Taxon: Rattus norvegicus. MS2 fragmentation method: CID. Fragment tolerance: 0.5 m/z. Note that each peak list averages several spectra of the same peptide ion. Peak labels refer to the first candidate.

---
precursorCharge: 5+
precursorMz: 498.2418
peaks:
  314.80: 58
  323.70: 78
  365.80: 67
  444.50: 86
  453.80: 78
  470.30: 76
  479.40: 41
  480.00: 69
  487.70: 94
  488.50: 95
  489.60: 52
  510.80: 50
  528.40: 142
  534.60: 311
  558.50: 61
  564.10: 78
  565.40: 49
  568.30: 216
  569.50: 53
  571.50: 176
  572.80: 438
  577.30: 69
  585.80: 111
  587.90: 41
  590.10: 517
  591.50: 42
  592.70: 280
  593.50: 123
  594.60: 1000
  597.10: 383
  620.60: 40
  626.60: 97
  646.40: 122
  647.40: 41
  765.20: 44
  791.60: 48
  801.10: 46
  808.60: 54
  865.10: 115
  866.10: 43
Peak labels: 646.40 -> y5; 323.70 -> y5++; 801.10 -> y14++; 534.60 -> y14+++; 626.60 -> y16+++ +FE; 444.50 -> b8++; 565.40 -> b11++ +AGN; 791.60 -> b15++; 865.10 -> b16++ +F; 528.40 -> y14-H2O+++ or b15+++; 647.40 -> y5 isotope
Likeliest peptide: LSGHSEFEAGNVHTDFIPQHHK (high, 90%)
Elemental formula: C110H159N33O34; Theoretical neutral mass: 2486.1727 Da; Bond coverage: 6 of 21; Source protein: Methylcrotonoyl-CoA carboxylase subunit alpha, mitochondrial (Mccc1, Q5I0C3); Location: 469-490; Order not shown by the fragments: L1-E6, F7-E8, A9-N11, V12-D15, P18-K22